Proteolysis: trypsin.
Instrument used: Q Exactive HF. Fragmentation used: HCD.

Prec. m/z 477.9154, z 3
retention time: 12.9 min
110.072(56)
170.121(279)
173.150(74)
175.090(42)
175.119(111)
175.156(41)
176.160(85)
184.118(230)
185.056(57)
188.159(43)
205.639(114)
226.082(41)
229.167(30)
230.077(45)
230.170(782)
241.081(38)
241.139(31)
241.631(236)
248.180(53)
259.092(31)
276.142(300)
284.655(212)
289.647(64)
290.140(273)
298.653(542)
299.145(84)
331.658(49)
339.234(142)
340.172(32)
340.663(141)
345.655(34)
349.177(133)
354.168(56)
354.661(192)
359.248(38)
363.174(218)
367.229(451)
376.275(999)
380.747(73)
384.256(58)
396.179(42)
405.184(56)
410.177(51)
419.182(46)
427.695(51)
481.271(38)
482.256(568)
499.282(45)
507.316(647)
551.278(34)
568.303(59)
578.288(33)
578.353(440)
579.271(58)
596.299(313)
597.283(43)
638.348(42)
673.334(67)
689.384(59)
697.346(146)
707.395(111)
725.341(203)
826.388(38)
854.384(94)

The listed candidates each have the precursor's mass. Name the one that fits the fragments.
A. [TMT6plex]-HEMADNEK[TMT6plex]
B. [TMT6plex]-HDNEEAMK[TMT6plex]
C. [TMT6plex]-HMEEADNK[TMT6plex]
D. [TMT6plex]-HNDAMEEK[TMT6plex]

Best fit: B

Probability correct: 99%
Peak identities: y1 at 376.275, intact tag at 230.170, y2 at 507.316, b2 at 482.256, b3^2 at 298.653, b1 at 367.229, y3 at 578.353, b3 at 596.299, b3-NH3^2 at 290.140, b2^2 at 241.631, b1^2 at 184.118, b4^2 at 363.174, b4 at 725.341, b4-NH3^2 at 354.661, a4 at 697.346, a1 at 339.234, y4 at 707.395, b5 at 854.384, b3-H2O^2 at 289.647, a3 at 568.303, y4-H2O at 689.384, b3-NH3 at 579.271, b4-H2O^2 at 354.168, immonium H at 110.072, b5^2 at 427.695, b5-NH3^2 at 419.182, int(DN) at 230.077, a5 at 826.388, int(EE-H2O) at 241.081, y1-NH3 at 359.248, b3-H2O at 578.288, int(EE) at 259.092